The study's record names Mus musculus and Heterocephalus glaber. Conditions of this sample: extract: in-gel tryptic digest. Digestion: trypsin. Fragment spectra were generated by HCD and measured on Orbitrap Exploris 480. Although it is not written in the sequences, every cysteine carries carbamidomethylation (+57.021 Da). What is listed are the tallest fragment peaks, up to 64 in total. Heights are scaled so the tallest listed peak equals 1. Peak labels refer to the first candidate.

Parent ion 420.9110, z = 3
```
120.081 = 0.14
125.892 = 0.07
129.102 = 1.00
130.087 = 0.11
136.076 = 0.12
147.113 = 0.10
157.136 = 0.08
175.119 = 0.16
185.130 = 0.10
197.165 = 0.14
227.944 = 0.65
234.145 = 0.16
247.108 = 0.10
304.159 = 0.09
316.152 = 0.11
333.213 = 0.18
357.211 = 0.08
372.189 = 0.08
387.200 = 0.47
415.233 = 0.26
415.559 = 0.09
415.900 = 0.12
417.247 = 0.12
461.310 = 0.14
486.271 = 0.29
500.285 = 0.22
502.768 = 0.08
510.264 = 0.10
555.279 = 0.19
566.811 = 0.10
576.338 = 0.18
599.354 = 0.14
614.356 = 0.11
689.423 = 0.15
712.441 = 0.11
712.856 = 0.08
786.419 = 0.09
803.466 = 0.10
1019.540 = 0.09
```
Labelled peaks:
ion	m/z
y1	147.113
y2	234.145
y3	333.213
y4	461.310
y5	576.338
y6	689.423
y7	803.466
y9	1019.540
y10++	566.811
b3	357.211
y1-H2O	129.102
y1-NH3	130.087
b5-NH3	555.279
precursor-NH3+++	415.233
Proposed peptides: {"KIDTNLDKVSK": "99%"}
Modified residues: none | Molecular formula: C54H97N15O19 | Calculated mass: 1259.7085 Da | Bond coverage: 10 of 10 | From protein: Succinate dehydrogenase [ubiquinone] iron-sulfur subunit, mitochondrial (Sdhb, G5BZN6) | Protein positions: 114-124 | Taxon: Heterocephalus glaber | Measured neutral mass: 1259.711 Da | Residues whose order the peaks leave open: none